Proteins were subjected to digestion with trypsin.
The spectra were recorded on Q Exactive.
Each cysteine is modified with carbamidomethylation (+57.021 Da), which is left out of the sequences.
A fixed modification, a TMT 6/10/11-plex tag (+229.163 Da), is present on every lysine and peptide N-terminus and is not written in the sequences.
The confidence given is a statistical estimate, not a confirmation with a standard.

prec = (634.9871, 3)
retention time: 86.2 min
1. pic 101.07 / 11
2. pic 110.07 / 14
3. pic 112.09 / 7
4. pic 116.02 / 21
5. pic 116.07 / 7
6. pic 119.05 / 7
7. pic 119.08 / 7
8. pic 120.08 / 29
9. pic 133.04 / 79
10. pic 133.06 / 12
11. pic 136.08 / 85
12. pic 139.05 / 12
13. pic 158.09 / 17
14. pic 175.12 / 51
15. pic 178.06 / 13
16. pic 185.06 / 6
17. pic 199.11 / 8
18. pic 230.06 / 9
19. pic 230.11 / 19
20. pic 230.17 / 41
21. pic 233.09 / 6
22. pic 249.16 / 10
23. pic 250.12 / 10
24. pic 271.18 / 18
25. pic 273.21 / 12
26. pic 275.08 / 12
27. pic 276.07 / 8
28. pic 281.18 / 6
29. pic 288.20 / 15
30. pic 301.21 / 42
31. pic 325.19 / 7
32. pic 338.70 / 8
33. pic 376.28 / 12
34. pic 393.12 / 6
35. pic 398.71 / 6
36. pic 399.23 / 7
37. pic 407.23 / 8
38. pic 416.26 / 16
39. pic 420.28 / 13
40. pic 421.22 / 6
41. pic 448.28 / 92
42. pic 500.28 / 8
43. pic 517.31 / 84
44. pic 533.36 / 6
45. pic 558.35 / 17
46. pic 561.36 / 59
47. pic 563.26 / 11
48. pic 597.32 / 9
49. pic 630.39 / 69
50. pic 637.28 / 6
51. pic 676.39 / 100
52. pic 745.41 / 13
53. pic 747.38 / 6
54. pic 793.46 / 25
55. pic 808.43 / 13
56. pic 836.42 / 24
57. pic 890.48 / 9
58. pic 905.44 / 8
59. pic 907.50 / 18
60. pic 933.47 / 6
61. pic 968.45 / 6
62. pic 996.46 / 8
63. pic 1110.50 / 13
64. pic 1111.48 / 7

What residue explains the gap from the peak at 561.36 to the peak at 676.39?
Observed difference: 115.03. Matching residue: aspartate (D). Residue mass: 115.03.

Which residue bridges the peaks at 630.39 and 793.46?
The difference is 163.07, which corresponds to tyrosine (Y), residue mass 163.06.

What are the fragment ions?
101.07 is immonium Q; 112.09 is immonium R-NH3; 120.08 is immonium F; 133.04 is immonium C(cam); 136.08 is immonium Y; 158.09 is y1-NH3; 175.12 is y1; 230.11 is internal TQ; 230.17 is whole tag; 271.18 is y2-NH3; 273.21 is a1; 275.08 is internal CN; 276.07 is internal DC; 288.20 is y2; 301.21 is b1; 399.23 is y3-NH3; 416.26 is y3; 420.28 is a2; 448.28 is b2; 500.28 is y4-NH3; 517.31 is y4; 533.36 is a3; 561.36 is b3; 630.39 is y5; 676.39 is b4; 793.46 is y6; 808.43 is a5; 836.42 is b5; 890.48 is y7-NH3; 907.50 is y7; 996.46 is b6; 1110.50 is b7

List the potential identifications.
AFLDCCNYITQLR 99%

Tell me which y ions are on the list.
y1, y2, y3, y4, y5, y6 and y7.

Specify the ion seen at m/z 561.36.
You are looking at b3 at m/z 561.36, which corresponds to the first 3 residues (AFL), charge 1+.